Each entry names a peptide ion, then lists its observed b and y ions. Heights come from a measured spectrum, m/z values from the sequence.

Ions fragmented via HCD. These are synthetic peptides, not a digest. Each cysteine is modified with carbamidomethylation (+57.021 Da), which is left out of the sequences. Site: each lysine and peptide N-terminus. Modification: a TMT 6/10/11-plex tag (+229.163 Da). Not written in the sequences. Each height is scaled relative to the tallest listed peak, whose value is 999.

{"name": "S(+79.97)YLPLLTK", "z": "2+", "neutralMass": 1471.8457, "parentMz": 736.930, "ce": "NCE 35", "peakList": {"376.276": [250, "y1"],"397.169": [210, "b1"],"400.776": [40, "y5^2"],"477.323": [270, "y2"],"560.232": [50, "b2"],"590.407": [200, "y3"],"673.316": [370, "b3"],"703.492": [60, "y4"],"800.544": [999, "y5"],"883.453": [40, "b5"],"913.628": [130, "y6"],"996.537": [20, "b6"],"1076.692": [110, "y7"]}}

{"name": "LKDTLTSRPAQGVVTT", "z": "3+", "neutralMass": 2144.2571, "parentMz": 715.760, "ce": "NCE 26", "peakList": {"120.066": [106, "y1"],"221.113": [530, "y2"],"320.182": [61, "y3"],"343.254": [30, "b1"],"350.760": [45, "b2^2"],"408.273": [999, "b3^2"],"458.797": [91, "b4^2"],"515.339": [76, "b5^2"],"565.863": [45, "b6^2"],"609.379": [560, "b7^2"],"687.429": [91, "b8^2"],"771.474": [15, "b10^2"],"835.504": [30, "b11^2"],"864.014": [30, "b12^2"],"913.549": [242, "b13^2"],"963.083": [348, "b14^2"],"1013.607": [61, "b15^2"]}}

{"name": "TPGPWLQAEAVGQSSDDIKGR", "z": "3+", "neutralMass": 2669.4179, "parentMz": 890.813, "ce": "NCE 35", "peakList": {"175.119": [128, "y1"],"232.140": [51, "y2"],"295.203": [77, "y3^2"],"331.218": [999, "b1"],"351.745": [410, "y4^2"],"409.258": [333, "y5^2"],"485.292": [359, "b3"],"589.398": [77, "y3"],"646.344": [154, "y10^2"],"695.878": [128, "y11^2"],"702.482": [307, "y4"],"731.397": [154, "y12^2"],"768.424": [743, "b5"],"795.918": [102, "y13^2"],"817.509": [333, "y5"],"831.436": [230, "y14^2"],"881.508": [487, "b6"],"895.466": [154, "y15^2"],"932.536": [51, "y6"],"952.008": [102, "y16^2"],"1009.567": [154, "b7"],"1019.568": [205, "y7"],"1080.604": [77, "b8"],"1093.574": [179, "y18^2"],"1106.600": [256, "y8"],"1122.084": [77, "y19^2"],"1170.611": [461, "y20^2"],"1209.646": [128, "b9"],"1234.659": [154, "y9"],"1280.684": [102, "b10"],"1291.680": [692, "y10"],"1390.749": [282, "y11"],"1436.774": [51, "b12"],"1461.786": [230, "y12"],"1590.828": [128, "y13"],"1661.866": [205, "y14"],"1789.924": [77, "y15"]}}

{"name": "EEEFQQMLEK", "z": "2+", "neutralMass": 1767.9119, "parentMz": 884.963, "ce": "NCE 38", "peakList": {"359.213": [589, "b1"],"376.276": [999, "y1"],"488.255": [539, "b2"],"505.318": [509, "y2"],"617.298": [809, "b3"],"618.402": [410, "y3"],"749.443": [350, "y4"],"764.366": [400, "b4"],"877.501": [200, "y5"],"892.425": [470, "b5"],"1005.560": [130, "y6"],"1020.484": [490, "b6"],"1151.524": [240, "b7"],"1264.608": [120, "b8"],"1281.671": [70, "y8"],"1393.651": [130, "b9"],"1410.714": [70, "y9"]}}

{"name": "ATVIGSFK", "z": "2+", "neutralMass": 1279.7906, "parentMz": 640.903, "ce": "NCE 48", "peakList": {"301.207": [799, "b1"],"376.276": [200, "y1"],"402.255": [999, "b2"],"501.323": [340, "b3"],"523.344": [80, "y2"],"610.376": [40, "y3"],"614.407": [70, "b4"],"667.398": [110, "y4"],"671.429": [70, "b5"],"758.461": [20, "b6"],"780.482": [40, "y5"]}}